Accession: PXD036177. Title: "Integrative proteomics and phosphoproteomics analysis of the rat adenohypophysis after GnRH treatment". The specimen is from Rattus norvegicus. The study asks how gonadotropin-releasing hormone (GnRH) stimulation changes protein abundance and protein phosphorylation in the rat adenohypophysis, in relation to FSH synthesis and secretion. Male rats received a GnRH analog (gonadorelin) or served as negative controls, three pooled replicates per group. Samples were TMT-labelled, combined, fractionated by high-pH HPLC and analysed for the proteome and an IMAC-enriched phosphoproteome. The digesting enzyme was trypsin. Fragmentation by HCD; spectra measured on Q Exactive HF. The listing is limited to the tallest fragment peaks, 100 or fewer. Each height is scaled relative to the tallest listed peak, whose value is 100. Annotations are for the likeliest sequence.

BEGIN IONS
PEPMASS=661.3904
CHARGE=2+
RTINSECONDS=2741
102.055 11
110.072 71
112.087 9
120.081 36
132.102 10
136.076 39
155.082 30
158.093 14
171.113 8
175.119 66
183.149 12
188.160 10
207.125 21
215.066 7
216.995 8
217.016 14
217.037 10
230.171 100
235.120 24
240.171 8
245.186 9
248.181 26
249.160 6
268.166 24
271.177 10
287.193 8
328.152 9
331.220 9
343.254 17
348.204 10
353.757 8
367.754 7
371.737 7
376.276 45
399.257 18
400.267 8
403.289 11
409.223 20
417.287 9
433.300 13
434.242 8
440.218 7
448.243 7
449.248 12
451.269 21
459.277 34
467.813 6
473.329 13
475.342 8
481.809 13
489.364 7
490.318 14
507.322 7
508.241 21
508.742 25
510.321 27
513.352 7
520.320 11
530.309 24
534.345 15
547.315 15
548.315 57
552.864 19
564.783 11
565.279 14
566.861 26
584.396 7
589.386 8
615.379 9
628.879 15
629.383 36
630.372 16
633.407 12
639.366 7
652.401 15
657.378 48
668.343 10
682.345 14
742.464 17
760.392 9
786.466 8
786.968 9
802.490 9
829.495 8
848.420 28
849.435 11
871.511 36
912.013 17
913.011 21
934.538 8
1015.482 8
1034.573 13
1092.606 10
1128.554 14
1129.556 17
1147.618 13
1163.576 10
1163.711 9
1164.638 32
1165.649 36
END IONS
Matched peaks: immonium E 102.06, immonium R-NH3 112.09, immonium Y 136.08, y1-NH3 158.09, y1 175.12, cleaved tag 230.17, y2-NH3 271.18, b1 287.19, y3-NH3 434.24, y3 451.27, b3 459.28, b5 629.38, b6 742.46, b7 871.51, y8 934.54, b8 1034.57
Sequence: (tmt)-GTAAVLEYLR (0.99)
Mods: a TMT 6/10/11-plex tag on the N-terminus; Elemental formula: C57[13C]4H101N14[15N]O17; Error: +4.4 ppm; Cleavages seen: 8 of 9; Protein: Leucine rich repeat containing 40 (Lrrc40, A0A8I6GL58); Location: 588-597; Organism: Rattus norvegicus; Measured neutral mass: 1320.766 Da